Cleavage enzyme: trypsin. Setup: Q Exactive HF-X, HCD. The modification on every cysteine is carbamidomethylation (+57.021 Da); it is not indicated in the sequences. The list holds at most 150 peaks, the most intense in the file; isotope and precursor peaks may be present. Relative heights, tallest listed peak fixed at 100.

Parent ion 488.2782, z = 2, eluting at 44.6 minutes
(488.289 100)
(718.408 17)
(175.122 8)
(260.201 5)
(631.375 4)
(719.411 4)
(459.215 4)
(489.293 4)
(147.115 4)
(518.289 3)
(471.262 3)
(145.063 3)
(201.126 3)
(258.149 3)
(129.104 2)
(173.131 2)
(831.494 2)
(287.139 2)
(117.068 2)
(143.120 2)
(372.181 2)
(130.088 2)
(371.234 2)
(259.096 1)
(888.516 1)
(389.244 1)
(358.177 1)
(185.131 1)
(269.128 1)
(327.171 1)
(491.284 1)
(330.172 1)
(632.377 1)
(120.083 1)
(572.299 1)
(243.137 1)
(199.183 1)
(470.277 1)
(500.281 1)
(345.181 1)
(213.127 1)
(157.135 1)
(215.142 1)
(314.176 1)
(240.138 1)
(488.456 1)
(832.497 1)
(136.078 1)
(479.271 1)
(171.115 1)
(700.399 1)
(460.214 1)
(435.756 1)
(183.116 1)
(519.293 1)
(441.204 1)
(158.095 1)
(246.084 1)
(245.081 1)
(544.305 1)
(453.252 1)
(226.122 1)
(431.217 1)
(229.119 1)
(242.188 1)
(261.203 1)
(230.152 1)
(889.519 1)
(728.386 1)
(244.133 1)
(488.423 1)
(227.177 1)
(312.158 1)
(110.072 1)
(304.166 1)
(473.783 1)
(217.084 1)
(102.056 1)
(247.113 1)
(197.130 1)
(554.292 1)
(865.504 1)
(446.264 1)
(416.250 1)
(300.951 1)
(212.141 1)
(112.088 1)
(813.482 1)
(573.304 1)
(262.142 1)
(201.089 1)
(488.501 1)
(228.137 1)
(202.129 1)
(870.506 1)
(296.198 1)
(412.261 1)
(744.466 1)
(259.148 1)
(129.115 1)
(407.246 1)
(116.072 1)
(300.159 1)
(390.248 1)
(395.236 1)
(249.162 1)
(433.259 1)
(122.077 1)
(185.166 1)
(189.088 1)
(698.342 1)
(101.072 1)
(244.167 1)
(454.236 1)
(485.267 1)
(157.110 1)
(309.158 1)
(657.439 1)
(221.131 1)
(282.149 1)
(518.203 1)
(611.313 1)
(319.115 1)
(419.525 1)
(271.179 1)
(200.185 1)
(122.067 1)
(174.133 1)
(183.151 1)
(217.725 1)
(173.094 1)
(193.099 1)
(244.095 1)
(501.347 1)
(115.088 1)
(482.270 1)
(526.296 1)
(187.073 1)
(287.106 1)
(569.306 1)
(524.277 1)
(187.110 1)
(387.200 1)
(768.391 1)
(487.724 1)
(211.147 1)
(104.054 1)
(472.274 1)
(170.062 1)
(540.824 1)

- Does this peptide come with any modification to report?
  None to report.

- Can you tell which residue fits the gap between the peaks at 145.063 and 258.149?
  Between the peaks lies a gap of 113.086, matching leucine or isoleucine (L/I), for which the residue mass is 113.084.

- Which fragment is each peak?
  y1	147.115
y2	260.201
y3	389.244
y4	518.289
y5	631.375
y6	718.408
y7	831.494
y7++	416.250
y8	888.516
b2	145.063
b3	258.149
b4	345.181
y1-H2O	129.104
y1-NH3	130.088
y2-H2O	242.188
y3-H2O	371.234
y4-H2O	500.281
y6-H2O	700.399
y7-H2O	813.482
y7-H2O++	407.246
y8-H2O	870.506
y8-H2O++	435.756
b3-H2O	240.138
b4-H2O	327.171
b6-H2O	569.306
b7-H2O	698.342
a2	117.068
a3	230.152
prec-H2O++	479.271
internal-GL-CO	143.120
internal-GL	171.115
internal-LS-CO	173.131
internal-LS-H2O	183.116
internal-LS	201.126
internal-LE-CO	215.142
internal-LE	243.137
internal-EE	259.096
internal-SLE-H2O	312.158
internal-SLE	330.172
internal-LEE	372.181
internal-SLEE	459.215
internal-LEEI	485.267
Imm-E	102.056
internal-LS-CO isotope	174.133
internal-LS isotope	202.129
y2 isotope	261.203
y3 isotope	390.248
internal-SLEE isotope	460.214
y4 isotope	519.293
y5 isotope	632.377
y6 isotope	719.411
y7 isotope	832.497
y8 isotope	889.519

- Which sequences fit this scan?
  SGLSLEEIK
Estimated probability: 99%